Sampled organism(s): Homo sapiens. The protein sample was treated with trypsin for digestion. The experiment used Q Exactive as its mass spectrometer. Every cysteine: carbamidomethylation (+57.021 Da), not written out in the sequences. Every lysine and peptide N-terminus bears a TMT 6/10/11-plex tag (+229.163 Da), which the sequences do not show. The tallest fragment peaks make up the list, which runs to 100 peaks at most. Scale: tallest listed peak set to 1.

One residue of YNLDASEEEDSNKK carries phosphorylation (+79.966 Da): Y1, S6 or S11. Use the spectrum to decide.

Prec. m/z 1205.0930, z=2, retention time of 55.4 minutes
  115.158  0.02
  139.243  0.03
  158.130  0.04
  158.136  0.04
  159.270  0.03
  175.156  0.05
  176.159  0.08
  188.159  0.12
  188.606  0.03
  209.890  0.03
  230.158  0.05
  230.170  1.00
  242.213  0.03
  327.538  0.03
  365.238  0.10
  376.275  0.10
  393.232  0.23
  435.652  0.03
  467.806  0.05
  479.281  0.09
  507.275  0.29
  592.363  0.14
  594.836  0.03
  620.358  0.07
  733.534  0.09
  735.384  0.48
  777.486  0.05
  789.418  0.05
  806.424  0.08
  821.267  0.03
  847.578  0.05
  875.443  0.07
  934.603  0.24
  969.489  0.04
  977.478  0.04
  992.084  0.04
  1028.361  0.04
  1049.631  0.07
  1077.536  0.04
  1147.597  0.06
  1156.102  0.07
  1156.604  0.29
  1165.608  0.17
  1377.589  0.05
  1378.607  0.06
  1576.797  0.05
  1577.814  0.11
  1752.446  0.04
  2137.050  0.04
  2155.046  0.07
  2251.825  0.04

The residue carrying it is S6: YNLDAS[Phospho]EEEDSNKK. A modification at S6 accounts for b1 at 393.232, b2 at 507.275 and b4 at 735.384, whereas one at Y1 does not. Ion evidence (y4 at 934.603 and y5 at 1049.631) fits S6, not S11.

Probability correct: 99%
Labelled peaks: 230.170 (tag ion), 365.238 (a1), 376.275 (y1), 393.232 (b1), 479.281 (a2), 507.275 (b2), 592.363 (a3), 620.358 (b3), 733.534 (y2), 735.384 (b4), 806.424 (b5), 847.578 (y3), 875.443 (b6-H3PO4), 934.603 (y4), 1049.631 (y5), 1156.102 (parent-H3PO4++), 1377.589 (b10-H3PO4)